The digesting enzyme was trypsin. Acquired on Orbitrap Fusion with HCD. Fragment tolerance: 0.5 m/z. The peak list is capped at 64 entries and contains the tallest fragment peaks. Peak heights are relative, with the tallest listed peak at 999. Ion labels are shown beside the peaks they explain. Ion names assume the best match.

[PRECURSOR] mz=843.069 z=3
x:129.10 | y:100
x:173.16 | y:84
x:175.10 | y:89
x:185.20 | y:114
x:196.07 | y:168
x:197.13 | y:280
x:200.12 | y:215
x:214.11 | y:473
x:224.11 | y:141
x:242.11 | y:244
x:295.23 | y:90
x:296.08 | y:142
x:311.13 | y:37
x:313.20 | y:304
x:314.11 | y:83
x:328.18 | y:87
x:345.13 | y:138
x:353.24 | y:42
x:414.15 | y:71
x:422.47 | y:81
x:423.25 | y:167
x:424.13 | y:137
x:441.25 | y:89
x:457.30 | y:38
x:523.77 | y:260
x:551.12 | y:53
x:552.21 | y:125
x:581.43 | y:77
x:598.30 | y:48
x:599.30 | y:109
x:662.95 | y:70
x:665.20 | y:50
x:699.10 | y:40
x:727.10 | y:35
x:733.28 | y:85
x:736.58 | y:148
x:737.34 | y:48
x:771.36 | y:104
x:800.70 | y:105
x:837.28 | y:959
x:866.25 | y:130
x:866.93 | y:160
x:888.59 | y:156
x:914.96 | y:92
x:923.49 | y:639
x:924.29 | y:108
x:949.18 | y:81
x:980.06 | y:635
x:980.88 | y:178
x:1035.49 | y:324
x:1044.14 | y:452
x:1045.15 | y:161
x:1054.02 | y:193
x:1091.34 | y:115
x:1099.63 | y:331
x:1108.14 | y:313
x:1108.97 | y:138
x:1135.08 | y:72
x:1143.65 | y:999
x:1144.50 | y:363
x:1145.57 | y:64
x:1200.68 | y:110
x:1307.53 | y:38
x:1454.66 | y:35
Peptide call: unknown